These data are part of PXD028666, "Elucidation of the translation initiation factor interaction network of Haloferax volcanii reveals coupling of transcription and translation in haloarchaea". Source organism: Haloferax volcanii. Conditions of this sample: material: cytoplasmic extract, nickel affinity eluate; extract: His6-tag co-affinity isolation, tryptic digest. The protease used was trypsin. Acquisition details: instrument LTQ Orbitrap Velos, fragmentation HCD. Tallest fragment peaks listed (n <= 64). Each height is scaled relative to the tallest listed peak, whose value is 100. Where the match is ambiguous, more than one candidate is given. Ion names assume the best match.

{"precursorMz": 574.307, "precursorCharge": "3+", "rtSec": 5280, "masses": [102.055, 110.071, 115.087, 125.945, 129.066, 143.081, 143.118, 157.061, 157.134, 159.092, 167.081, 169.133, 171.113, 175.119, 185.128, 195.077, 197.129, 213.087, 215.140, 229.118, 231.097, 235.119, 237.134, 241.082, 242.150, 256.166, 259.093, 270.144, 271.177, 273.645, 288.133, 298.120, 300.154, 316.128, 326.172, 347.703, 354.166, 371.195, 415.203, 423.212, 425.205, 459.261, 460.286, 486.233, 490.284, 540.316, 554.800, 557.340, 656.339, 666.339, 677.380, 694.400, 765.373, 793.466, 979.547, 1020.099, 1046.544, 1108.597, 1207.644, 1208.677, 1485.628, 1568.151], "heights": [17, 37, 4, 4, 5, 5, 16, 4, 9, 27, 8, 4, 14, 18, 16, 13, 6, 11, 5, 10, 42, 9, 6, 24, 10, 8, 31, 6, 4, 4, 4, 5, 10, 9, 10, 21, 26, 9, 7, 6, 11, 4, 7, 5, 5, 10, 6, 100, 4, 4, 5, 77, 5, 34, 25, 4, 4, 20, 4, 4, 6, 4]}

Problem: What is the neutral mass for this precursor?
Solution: The expression (m/z − 1.00728) × 3 evaluates to 1719.899 Da.

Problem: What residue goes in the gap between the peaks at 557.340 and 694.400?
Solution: Between the peaks lies a gap of 137.060, matching histidine (H), for which the residue mass is 137.059.

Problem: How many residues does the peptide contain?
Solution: Number of residues: 15.

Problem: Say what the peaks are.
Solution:
- a1+, 102.055
- H immonium, 110.071
- AA-CO internal, 115.087
- AA internal, 143.081
- AV-CO internal, 143.118
- LA-CO internal, 157.134
- W immonium, 159.092
- AV internal, 171.113
- y1+, 175.119
- LA internal, 185.128
- VE internal, 229.118
- a2+, 231.097
- HP internal, 235.119
- VH internal, 237.134
- b2-H2O+, 241.082
- AAV internal, 242.150
- LAA internal, 256.166
- b2+, 259.093
- PTA internal, 270.144
- y2-NH3+, 271.177
- EW-CO internal, 288.133
- EW-H2O internal, 298.120
- AVE internal, 300.154
- EW internal, 316.128
- y6++, 347.703
- b3-H2O+, 354.166
- AAVE internal, 371.195
- WVH internal, 423.212
- b4-H2O+, 425.205
- y4+, 460.286
- AVEW internal, 486.233
- y5-NH3+, 540.316
- y9++, 554.800
- y5+, 557.340
- y6-NH3+, 677.380
- y6+, 694.400
- y7+, 793.466
- y8+, 979.547
- y9+, 1108.597

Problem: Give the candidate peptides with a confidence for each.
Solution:
1) EELAAVEWVHPTAIR - 99%

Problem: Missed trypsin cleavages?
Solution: The peptide contains none.

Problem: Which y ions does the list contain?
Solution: y1, y4, y5, y6, y7, y8 and y9.